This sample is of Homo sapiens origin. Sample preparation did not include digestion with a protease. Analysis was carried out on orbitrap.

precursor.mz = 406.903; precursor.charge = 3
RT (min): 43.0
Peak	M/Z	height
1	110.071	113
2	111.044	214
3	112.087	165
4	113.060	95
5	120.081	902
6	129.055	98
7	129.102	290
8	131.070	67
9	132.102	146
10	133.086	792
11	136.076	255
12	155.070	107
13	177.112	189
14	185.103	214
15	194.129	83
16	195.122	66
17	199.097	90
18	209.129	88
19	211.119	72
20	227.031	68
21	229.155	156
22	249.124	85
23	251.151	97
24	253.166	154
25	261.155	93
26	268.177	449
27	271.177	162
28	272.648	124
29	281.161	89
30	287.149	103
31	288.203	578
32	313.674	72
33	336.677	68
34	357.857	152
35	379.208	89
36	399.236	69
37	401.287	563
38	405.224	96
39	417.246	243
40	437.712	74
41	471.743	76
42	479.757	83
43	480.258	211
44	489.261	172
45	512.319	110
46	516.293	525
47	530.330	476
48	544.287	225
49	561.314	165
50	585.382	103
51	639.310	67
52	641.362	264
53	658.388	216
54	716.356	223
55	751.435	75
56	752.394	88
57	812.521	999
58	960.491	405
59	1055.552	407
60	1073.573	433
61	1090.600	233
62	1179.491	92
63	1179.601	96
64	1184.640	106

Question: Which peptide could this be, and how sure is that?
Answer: KRFEQELRL
Posterior probability: 0.99

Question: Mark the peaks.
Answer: 120.081 immonium F | 288.203 y2 | 401.287 y3 | 530.330 y4 | 268.177 b2-NH3 | 1073.573 y8-NH3 | 641.362 y5-NH3 | 1090.600 y8 | 544.287 b4-NH3 | 658.388 y5 | 561.314 b4 | 112.087 immonium R-NH3 | 271.177 y2-NH3 | 132.102 y1 | 272.648 b4-NH3 2+ | 512.319 y4-H2O | 281.161 b4 2+ | 399.236 internal ELR | 336.677 b5-NH3 2+

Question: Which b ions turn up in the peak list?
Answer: b4.